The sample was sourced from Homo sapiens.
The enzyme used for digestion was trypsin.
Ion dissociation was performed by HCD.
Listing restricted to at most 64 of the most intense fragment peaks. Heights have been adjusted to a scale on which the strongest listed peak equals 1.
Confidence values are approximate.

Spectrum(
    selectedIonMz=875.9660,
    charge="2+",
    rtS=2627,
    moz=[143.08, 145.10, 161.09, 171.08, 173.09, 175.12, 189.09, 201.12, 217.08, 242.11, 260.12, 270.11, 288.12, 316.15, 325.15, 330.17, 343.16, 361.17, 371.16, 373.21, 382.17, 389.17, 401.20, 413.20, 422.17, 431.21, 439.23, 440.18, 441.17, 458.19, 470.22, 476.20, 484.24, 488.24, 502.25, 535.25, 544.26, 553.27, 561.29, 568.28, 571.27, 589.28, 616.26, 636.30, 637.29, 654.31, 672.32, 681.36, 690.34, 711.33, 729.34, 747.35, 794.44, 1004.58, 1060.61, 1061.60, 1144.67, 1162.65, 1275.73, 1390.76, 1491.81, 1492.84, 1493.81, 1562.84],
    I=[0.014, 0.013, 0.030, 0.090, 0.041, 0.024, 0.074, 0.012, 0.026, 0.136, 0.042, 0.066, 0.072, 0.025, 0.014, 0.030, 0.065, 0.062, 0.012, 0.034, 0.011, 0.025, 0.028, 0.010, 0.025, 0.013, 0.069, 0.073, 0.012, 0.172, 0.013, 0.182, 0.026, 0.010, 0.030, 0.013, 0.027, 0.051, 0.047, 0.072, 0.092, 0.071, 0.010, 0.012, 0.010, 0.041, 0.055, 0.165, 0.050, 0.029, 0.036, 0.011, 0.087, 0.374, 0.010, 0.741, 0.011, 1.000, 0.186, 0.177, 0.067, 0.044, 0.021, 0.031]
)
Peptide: STATDITGPIILQ(deam)TYR
How sure: high, 99%
Modifications: deamidation on Q13
Precursor error: +1.5 ppm
Explained intensity: 88%
Observed mass: 1749.917 Da
Order not shown by the fragments: S1-T2, P9-I10, T14-Y15
Peak labels:
y1: 175.12
y3: 439.23
y4: 568.28
y5: 681.36
y6: 794.44
y8: 1004.58
y9: 1061.60
y10: 1162.65
y11: 1275.73
y12: 1390.76
y13: 1491.81
y14: 1562.84
b2: 189.09
b3: 260.12
b4: 361.17
b5: 476.20
b6: 589.28
b7: 690.34
b8: 747.35
b2-H2O: 171.08
b3-H2O: 242.11
b4-H2O: 343.16
b5-H2O: 458.19
b6-H2O: 571.27
b7-H2O: 672.32
b8-H2O: 729.34
a2: 161.09
a6: 561.29
int(TA-CO): 145.10
int(TA): 173.09
int(TD): 217.08
int(ATD-H2O): 270.11
int(ATD): 288.12
int(TDI): 330.17
int(TATD): 389.17
int(ATDI): 401.20
int(TDIT): 431.21